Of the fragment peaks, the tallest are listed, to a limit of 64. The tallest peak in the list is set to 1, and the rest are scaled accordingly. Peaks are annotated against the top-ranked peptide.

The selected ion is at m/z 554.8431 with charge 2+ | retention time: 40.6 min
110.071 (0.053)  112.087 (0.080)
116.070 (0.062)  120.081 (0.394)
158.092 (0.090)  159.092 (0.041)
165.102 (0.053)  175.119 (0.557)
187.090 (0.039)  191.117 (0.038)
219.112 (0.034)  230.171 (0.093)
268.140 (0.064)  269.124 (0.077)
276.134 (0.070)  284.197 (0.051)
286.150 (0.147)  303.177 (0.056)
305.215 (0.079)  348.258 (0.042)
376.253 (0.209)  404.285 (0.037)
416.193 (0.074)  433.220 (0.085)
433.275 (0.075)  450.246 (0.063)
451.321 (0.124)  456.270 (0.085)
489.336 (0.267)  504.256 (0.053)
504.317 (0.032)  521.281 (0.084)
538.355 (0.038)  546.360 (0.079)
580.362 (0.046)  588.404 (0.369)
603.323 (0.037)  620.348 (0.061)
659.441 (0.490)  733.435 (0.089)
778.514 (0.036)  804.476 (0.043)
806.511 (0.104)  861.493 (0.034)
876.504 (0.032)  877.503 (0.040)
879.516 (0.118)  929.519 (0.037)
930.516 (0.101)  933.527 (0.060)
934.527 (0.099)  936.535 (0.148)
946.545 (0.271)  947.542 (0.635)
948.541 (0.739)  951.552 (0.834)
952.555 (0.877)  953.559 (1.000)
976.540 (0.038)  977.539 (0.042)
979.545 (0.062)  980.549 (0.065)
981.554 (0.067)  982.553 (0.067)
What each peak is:
ion	m/z
y1	175.119
b4	659.441
imm F	120.081
b3	588.404
b2	489.336
b1	376.253
y2-NH3	286.150
b5	806.511
y1-NH3	158.092
y6	733.435
y3-NH3	433.220
y4	521.281
imm R-NH3	112.087
tag ion	305.215
y3	450.246
y5	620.348
y2	303.177
y4-NH3	504.256
int LVA	284.197
a1	348.258
y5-NH3	603.323
a5	778.514
Top candidate: [TMTpro]-ALVAFQR
Confidence: high, 99%
Next best: none
Modifications: a TMTpro tag on the N-terminus
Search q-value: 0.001
Precursor neutral mass: 1107.672 Da
Residues whose order the peaks leave open: none

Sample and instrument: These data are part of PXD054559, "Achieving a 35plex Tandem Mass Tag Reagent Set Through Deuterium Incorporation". The sample under study is from Homo sapiens. Recorded for this sample: material: cells. Peptides were produced with trypsin as the protease. Fragment ions were generated by HCD.